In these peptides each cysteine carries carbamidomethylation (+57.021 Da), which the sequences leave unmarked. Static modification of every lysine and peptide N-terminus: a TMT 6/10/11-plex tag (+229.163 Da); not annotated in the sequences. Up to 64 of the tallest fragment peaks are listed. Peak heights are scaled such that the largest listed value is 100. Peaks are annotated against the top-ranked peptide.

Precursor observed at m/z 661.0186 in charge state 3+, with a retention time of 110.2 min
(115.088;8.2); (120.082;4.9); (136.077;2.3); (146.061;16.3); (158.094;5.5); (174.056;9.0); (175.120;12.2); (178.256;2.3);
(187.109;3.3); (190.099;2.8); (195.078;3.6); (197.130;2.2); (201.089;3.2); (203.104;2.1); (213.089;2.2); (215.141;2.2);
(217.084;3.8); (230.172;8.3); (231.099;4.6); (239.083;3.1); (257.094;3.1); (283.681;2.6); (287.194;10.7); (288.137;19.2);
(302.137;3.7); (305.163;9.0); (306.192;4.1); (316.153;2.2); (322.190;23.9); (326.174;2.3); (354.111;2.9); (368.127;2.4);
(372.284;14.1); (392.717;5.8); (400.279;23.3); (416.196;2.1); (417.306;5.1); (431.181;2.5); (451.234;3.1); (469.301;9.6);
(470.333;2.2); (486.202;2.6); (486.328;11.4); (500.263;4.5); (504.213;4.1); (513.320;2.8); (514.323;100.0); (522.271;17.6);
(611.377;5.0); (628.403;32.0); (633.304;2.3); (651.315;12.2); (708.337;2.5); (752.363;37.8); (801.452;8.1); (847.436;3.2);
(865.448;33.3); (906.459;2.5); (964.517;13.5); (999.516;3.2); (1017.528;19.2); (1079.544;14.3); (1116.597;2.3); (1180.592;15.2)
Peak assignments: y1 +R = 175.120 | y2 +F = 322.190 | y3 +E = 451.234 | y4 +A = 522.271 | y5 +E = 651.315 | y6 +T = 752.363 | y7 +L = 865.448 | y8 +V = 964.517 | y9 +D = 1079.544 | y10 +T = 1180.592 | b1 +G = 287.194 | b2 +I = 400.279 | b3 +N = 514.323 | b4 +P = 611.377 | b5 +W(kyn) = 801.452 | b7 +TD = 1017.528 | b8 +V = 1116.597 | y1-NH3 = 158.094 | y2-NH3 = 305.163 | y5-H2O = 633.304 | y7-H2O = 847.436 | b7-H2O = 999.516 | a2 = 372.284 | a3 = 486.328 | int LT-H2O = 197.130 | int EA = 201.089 | int TE-CO = 203.104 | int TE-H2O = 213.089 | int LT = 215.141 | int TD = 217.084 | int TE = 231.099 | int PW(kyn) = 288.137 | int TEA = 302.137 | int TDV = 316.153 | int TEAE = 431.181 | int PW(kyn)TD = 504.213 | imm F = 120.082 | whole tag = 230.172
Best candidate: GINPW(kyn)TDVLTEAEFR, 90%
PTMs: oxidation to kynurenine on W5 | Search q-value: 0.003 | Observed mass: 1980.034 Da | Order not shown by the fragments: none

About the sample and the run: The sample is from Desulfitobacterium hafniense DCB-2. Experimental condition: strain: DCB-2; material: cells; extract: OFF-Gel peptide fraction; fraction: 01. Protease: trypsin. Spectra from Orbitrap Fusion Lumos, fragmentation method HCD.